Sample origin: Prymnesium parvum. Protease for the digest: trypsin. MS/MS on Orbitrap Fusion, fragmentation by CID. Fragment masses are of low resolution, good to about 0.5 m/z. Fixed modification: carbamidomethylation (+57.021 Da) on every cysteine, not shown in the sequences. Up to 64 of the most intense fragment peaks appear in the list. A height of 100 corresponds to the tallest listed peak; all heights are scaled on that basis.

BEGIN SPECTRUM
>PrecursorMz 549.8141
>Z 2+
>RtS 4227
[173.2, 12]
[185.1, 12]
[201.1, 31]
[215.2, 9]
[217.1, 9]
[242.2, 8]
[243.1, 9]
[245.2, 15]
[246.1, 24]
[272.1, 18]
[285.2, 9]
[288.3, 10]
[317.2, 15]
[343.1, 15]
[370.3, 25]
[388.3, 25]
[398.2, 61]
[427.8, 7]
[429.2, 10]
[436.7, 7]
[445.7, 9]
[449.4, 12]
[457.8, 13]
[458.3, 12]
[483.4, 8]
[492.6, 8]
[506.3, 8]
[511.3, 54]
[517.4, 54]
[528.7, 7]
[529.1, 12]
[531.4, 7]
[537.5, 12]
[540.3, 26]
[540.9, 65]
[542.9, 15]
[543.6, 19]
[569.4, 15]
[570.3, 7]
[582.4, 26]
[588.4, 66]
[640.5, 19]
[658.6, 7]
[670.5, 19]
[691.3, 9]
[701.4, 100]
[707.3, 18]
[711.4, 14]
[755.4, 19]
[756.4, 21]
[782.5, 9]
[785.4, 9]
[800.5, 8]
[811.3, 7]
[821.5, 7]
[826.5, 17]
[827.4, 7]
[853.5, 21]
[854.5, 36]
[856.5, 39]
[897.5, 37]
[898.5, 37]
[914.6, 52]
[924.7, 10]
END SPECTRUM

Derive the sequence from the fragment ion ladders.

Precursor: m/z 549.8141; charge: 2+; neutral mass: 1097.614 Da.

y ions, from the C-terminus, starting at water plus a proton (19.018):
y2 246.1: +227.1 = tentatively A + R, or K/Q + V, or L/I + N, order unknown
y3 317.2: +71.1 = A
y4 388.3: +71.1 = A
y5 517.4: +129.1 = E
y6 588.4: +71.0 = A
y7 701.4: +113.0 = L/I
y8 800.5: +99.1 = V
y 914.6: +114.1 = perhaps N, or G + G
Delta (MH+ - last y): 184.0 = tentatively A + L/I, or P + S, order unknown

b ions read from the N-terminal end; the starting point is a proton (1.007):
b2 185.1: +184.1 = tentatively A + L/I, or P + S, order unknown
b3 242.2: +57.1 = G
b 398.2: +156.0 = tentatively R, or G + V, order unknown
b 511.3: +113.1 = L/I
b 582.4: +71.1 = A
b 711.4: +129.0 = E
b 782.5: +71.1 = A
b 853.5: +71.0 = A
b 924.7: +71.2 = A
Gap between the last b ion and the whole peptide (MH+, less water): 155.9 = R

The complement of y 800.5 lies 56.9 from b 242.2: G

So far the sequence reads [184.1 Da]GGVLAEAAAR, with masses in place of the unread parts. L is written for L/I.

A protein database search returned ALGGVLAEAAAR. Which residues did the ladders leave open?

AL accounts for the 184.1 gap (calc. 184.121).
Its calculated mass is 1097.619 Da, and the precursor gives 1097.614.

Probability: 99%
Peak assignments:
185.1,b2
242.2,b3
246.1,y2
317.2,y3
370.3,a5 or y4-H2O
388.3,y4
398.2,b5
457.8,y10++
511.3,b6
517.4,y5
540.9,prec-H2O++
582.4,b7
588.4,y6
701.4,y7
711.4,b8
782.5,b9
800.5,y8
853.5,b10
897.5,y10-NH3
914.6,y10
924.7,b11